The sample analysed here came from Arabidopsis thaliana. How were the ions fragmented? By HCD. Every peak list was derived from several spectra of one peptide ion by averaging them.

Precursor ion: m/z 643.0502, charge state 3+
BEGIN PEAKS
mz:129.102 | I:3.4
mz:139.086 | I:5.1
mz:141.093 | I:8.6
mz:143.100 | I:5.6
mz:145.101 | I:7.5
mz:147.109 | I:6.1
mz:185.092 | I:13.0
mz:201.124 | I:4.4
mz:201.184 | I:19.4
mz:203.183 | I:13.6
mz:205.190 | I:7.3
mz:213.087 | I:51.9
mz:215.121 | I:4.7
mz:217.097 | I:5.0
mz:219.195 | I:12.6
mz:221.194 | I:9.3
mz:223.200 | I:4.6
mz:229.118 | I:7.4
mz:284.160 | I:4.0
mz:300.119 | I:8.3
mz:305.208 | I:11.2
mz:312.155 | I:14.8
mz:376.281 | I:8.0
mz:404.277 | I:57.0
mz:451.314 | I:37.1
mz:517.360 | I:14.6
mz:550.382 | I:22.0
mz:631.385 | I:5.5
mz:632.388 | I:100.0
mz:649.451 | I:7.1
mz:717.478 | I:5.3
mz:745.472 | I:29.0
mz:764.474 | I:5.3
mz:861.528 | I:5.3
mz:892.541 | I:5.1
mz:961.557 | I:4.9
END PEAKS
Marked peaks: y1 at 451.31; y2 at 550.38; y3 at 649.45; y4 at 764.47; y5 at 861.53; b1 at 404.28; b2 at 517.36; b3 at 632.39; b4 at 745.47; b5 at 892.54; b6-H2O at 961.56; a1 at 376.28; a4 at 717.48; int SP at 185.09; int ID-CO at 201.12; int PD at 213.09; int ID at 229.12; int SPD at 300.12; int PDV at 312.16; cleaved tag at 305.21
Proposed sequence: (itraq8)-VIDLFSSPDVVK(itraq8)
ID confidence: 0.99
Calculated monoisotopic mass: 1926.1287 Da